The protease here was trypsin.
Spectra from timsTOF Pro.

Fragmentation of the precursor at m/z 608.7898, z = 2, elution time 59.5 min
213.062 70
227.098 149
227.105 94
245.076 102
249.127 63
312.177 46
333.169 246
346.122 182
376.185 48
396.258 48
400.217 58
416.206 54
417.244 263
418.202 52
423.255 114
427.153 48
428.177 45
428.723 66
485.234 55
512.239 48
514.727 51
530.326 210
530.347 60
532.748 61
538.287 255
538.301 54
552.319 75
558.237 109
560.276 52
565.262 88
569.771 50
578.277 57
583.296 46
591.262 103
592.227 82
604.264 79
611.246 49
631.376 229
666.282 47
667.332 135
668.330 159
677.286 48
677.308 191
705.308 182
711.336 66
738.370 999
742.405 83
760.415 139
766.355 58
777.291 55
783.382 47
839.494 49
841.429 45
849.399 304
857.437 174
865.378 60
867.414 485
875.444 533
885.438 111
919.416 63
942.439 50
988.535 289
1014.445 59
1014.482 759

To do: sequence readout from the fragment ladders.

At charge 2+, a precursor m/z of 608.7898 gives a neutral mass of 1215.565 Da.

y ladder from the C-terminus, baseline water + proton = 19.018:
y(n) 538.287: +519.269 = unidentified residues
y(n) 667.332: +129.045 = E
y(n) 738.370: +71.038 = A
y(n) 867.414: +129.044 = E
y(n) 1014.482: +147.068 = F
MH+ exceeds the last y ion by 202.09, corresponding to possibly A + M, or T + T

From these steps alone: <202.09>FEAE<519.269>.

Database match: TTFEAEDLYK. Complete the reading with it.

202.09 = TT (calculated 202.095)
519.269 = DLYK (calculated 519.269)
Its calculated mass is 1215.566 Da, and the precursor gives 1215.565.

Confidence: almost certain
Assigned peaks:
mz,ion
538.287,y4
667.332,y5
738.370,y6
849.399,y7-H2O
867.414,y7
1014.482,y8